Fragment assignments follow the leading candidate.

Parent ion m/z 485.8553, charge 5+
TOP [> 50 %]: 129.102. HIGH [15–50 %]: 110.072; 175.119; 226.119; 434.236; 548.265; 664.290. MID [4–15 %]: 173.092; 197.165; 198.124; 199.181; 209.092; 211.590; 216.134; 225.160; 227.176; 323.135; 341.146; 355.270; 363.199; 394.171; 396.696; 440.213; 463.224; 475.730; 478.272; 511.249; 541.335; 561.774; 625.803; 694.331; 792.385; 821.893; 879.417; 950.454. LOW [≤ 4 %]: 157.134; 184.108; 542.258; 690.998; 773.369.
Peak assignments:
- y1+ +R, 175.119
- y3+ +TS, 363.199
- y4+ +A, 434.236
- y6+ +DD, 664.290
- y7+ +K, 792.385
- y7++, 396.696
- y8+ +S, 879.417
- y8++, 440.213
- y9+ +A, 950.454
- y9++, 475.730
- y10++ +A, 511.249
- y11++ +T, 561.774
- y13++ +GA, 625.803
- y14++ +H, 694.331
- y14+++, 463.224
- y16++ +SA, 773.369
- y17++ +P, 821.893
- y17+++, 548.265
- y21+++, 690.998
- b3+ +KLI, 355.270
- b5+ +AD, 541.335
- b2-NH3+, 225.160
- int AT, 173.092
- int SK-H2O, 198.124
- int LI-CO, 199.181
- int SK, 216.134
- int LI, 227.176
- immonium H, 110.072
What it could be:
1) KLIADNKPSAHGATAASKDDATSR - high, 99%
Monoisotopic mass: 2424.2357 Da
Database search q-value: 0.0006
Order not shown by the fragments: K1-I3, A4-D5, N6-K7, S9-A10, G12-A13, T22-S23

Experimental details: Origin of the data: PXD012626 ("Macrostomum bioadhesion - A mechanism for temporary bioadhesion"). The sample comes from Macrostomum lignano. Experimental condition: strain: DV1. Peptides were generated by digestion with trypsin. Fragmentation by HCD; spectra measured on Q Exactive.